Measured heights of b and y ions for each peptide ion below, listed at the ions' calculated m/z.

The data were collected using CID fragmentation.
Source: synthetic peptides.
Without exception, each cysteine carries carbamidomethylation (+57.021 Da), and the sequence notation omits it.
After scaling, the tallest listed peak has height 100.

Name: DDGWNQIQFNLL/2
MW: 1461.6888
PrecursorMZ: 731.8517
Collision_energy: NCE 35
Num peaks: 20
231.061 7 b2
245.186 51 y2
288.083 20 b3
359.229 41 y3
474.162 24 b4
506.297 53 y4
588.205 88 b5
634.356 90 y5
716.263 93 b6
747.440 44 y6
829.348 82 b7
875.499 78 y7
957.406 100 b8
989.541 34 y8
1104.474 46 b9
1175.621 13 y9
1218.517 57 b10
1232.642 11 y10
1331.601 16 b11
1347.669 2 y11

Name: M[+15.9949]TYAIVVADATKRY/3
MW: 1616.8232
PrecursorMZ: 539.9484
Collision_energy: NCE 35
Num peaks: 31
182.081 16 y1
249.090 13 b2
284.166 4 y4^2
319.685 12 y5^2
338.182 5 y2
377.198 5 y6^2
412.154 11 b3
412.717 15 y7^2
462.251 29 y8^2
466.277 12 y3
483.191 15 b4
511.785 49 y9^2
567.325 6 y4
568.327 42 y10^2
596.275 3 b5
603.846 76 y11^2
638.362 9 y5
640.831 3 b12^2
685.377 100 y12^2
695.343 5 b6
718.882 46 b13^2
735.901 22 y13^2
753.389 8 y6
794.412 1 b7
824.426 8 y7
923.495 4 y8
980.476 1 b9
1022.563 1 y9
1051.513 1 b10
1206.684 1 y11
1280.656 1 b12

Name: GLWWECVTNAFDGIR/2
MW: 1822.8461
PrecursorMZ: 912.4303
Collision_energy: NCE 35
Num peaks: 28
288.203 4 y2
345.224 26 y3
357.192 10 b3
447.227 2 y8^2
460.251 100 y4
543.271 11 b4
607.320 87 y5
641.298 4 y11^2
672.314 26 b5
678.357 53 y6
734.338 26 y12^2
792.400 68 y7
827.378 76 y13^2
832.345 18 b6
893.448 91 y8
931.413 35 b7
992.516 25 y9
1032.461 34 b8
1146.504 15 b9
1152.547 74 y10
1217.541 40 b10
1281.589 43 y11
1364.609 47 b11
1467.669 24 y12
1479.636 8 b12
1536.658 2 b13
1649.742 15 b14
1653.748 1 y13

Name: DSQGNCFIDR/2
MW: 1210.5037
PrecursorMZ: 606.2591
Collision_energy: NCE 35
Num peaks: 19
175.119 5 y1
203.066 2 b2
290.146 43 y2
331.125 5 b3
388.146 10 b4
403.230 28 y3
441.200 1 y7^2
502.189 11 b5
505.230 92 y8^2
548.746 37 y9^2
550.298 35 y4
662.220 8 b6
710.329 37 y5
809.288 6 b7
824.372 25 y6
881.393 100 y7
922.372 17 b8
1009.452 5 y8
1037.399 7 b9

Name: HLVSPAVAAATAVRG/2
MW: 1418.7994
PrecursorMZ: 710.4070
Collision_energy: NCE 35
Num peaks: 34
232.140 1 y2
251.150 12 b2
323.188 1 y7^2
331.209 1 y3
350.219 4 b3
388.227 2 b8^2
402.246 1 y4
408.240 1 y9^2
437.251 5 b4
459.264 1 b10^2
492.285 1 y11^2
503.294 1 y5
534.303 1 b5
545.306 2 b12^2
574.331 2 y6
585.336 1 y13^2
605.341 2 b6
641.878 2 y14^2
645.368 4 y7
672.891 100 b14^2
704.409 1 b7
716.405 3 y8
775.446 3 b8
815.473 1 y9
846.483 1 b9
886.510 2 y10
917.520 1 b10
983.563 21 y11
1018.568 1 b11
1070.595 25 y12
1089.605 1 b12
1169.664 31 y13
1188.674 1 b13
1282.748 2 y14

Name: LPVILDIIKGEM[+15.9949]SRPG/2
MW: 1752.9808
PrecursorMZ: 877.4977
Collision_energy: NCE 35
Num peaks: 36
310.213 13 b3
329.193 2 y3
416.225 5 y4
423.297 18 b4
439.213 2 y8^2
495.755 1 y9^2
503.339 1 b9^2
536.381 12 b5
552.298 2 y10^2
563.261 11 y5
596.371 1 b11^2
651.408 42 b6
666.353 10 y12^2
692.303 10 y6
713.405 4 b13^2
722.895 21 y13^2
749.325 97 y7
764.492 50 b7
772.429 13 y14^2
791.455 100 b14^2
820.956 14 y15^2
839.982 14 b15^2
877.420 1 y8
877.576 1 b8
990.504 36 y9
1005.671 14 b9
1062.692 8 b10
1103.588 27 y10
1191.735 8 b11
1218.615 28 y11
1331.699 17 y12
1338.770 2 b12
1425.802 3 b13
1444.783 6 y13
1543.851 2 y14
1581.903 1 b14

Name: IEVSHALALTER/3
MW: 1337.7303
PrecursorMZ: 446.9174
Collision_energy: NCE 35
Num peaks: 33
175.119 5 y1
203.108 3 y3^2
243.134 100 b2
259.650 14 y4^2
283.650 4 b5^2
295.169 4 y5^2
304.162 11 y2
319.169 11 b6^2
342.202 5 b3
351.711 3 y6^2
375.711 30 b7^2
387.229 5 y7^2
405.209 57 y3
411.229 16 b8^2
429.234 20 b4
455.759 44 y8^2
467.771 9 b9^2
499.275 27 y9^2
518.293 43 y4
518.295 43 b10^2
566.293 6 b5
582.817 1 b11^2
589.330 49 y5
613.330 90 y11^2
637.330 9 b6
702.414 18 y6
750.414 7 b7
773.452 14 y7
821.452 22 b8
910.510 1 y8
934.536 2 b9
997.543 1 y9
1035.583 1 b10

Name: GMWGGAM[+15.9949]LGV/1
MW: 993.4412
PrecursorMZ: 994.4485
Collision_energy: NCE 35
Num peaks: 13
375.149 1 b3
432.170 1 b4
435.227 7 y4
489.191 1 b5
506.264 2 y5
560.229 6 b6
563.286 4 y6
620.307 21 y7
707.264 30 b7
806.387 52 y8
820.348 100 b8
877.370 49 b9
937.427 1 y9

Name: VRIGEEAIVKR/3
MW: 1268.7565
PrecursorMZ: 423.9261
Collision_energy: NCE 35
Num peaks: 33
152.111 1 y2^2
175.119 17 y1
185.134 5 b3^2
201.645 7 y3^2
213.645 1 b4^2
256.177 6 b2
258.187 20 y4^2
278.166 2 b5^2
293.705 69 y5^2
303.214 28 y2
342.687 7 b6^2
358.227 13 y6^2
369.261 6 b3
378.206 9 b7^2
402.282 100 y3
426.282 2 b4
434.748 1 b8^2
451.259 3 y8^2
484.282 1 b9^2
507.801 11 y9^2
515.366 47 y4
548.330 1 b10^2
555.325 26 b5
586.404 19 y5
684.367 42 b6
715.446 2 y6
755.405 40 b7
844.489 1 y7
868.489 7 b8
901.510 1 y8
967.557 2 b9
1014.594 1 y9
1095.652 1 b10

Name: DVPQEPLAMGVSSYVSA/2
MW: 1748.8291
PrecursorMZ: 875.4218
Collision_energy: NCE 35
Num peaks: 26
276.155 3 y3
312.155 1 b3
439.219 5 y4
440.214 6 b4
526.251 8 y5
569.257 51 b5
613.283 41 y6
666.309 2 b6
712.351 10 y7
769.373 87 y8
779.393 32 b7
850.430 58 b8
900.413 57 y9
971.450 39 y10
981.471 97 b9
1038.492 10 b10
1084.534 1 y11
1137.561 81 b11
1181.587 100 y12
1224.593 18 b12
1310.630 14 y13
1311.625 18 b13
1438.688 1 y14
1474.688 21 b14
1535.741 1 y15
1573.757 20 b15

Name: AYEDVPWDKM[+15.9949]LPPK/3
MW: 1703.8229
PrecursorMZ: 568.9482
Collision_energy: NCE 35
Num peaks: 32
171.113 1 y3^2
235.108 8 b2
244.166 1 y2
301.173 1 y5^2
341.218 1 y3
364.150 1 b3
365.220 1 y6^2
422.733 1 y7^2
454.302 1 y4
479.177 1 b4
515.773 1 y8^2
564.299 1 y9^2
578.246 1 b5
601.338 1 y5
613.834 7 y10^2
626.271 1 b10^2
671.347 12 y11^2
675.298 1 b6
682.813 1 b11^2
729.433 1 y6
735.869 100 y12^2
779.866 1 b13^2
817.400 4 y13^2
844.460 1 y7
861.378 1 b7
976.405 1 b8
1030.539 1 y8
1127.592 1 y9
1226.660 1 y10
1251.535 1 b10
1341.687 1 y11
1364.619 1 b11

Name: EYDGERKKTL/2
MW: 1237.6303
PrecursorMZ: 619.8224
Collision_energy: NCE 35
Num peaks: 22
233.150 4 y2
293.113 2 b2
323.224 6 y5^2
361.245 18 y3
408.140 12 b3
416.256 83 y7^2
439.704 1 b7^2
465.162 13 b4
473.769 100 y8^2
489.340 3 y4
503.751 51 b8^2
554.275 26 b9^2
555.301 69 y9^2
594.204 1 b5
645.441 31 y5
750.305 2 b6
774.483 4 y6
831.505 43 y7
878.400 10 b7
946.532 24 y8
1006.495 12 b8
1107.543 2 b9

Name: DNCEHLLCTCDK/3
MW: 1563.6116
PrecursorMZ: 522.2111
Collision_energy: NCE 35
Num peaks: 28
147.113 1 y1
230.077 8 b2
262.113 5 y4^2
262.140 5 y2
328.608 1 b5^2
342.128 11 y5^2
385.150 2 b6^2
390.108 4 b3
398.670 4 y6^2
422.170 5 y3
441.692 13 b7^2
455.212 3 y7^2
523.218 1 y4
572.232 1 b9^2
588.263 24 y9^2
652.247 1 b10^2
656.209 3 b5
668.278 100 y10^2
683.249 48 y5
709.760 1 b11^2
725.300 3 y11^2
769.293 4 b6
796.333 6 y6
882.377 3 b7
909.417 1 y7
1042.408 1 b8
1046.476 1 y8
1143.456 1 b9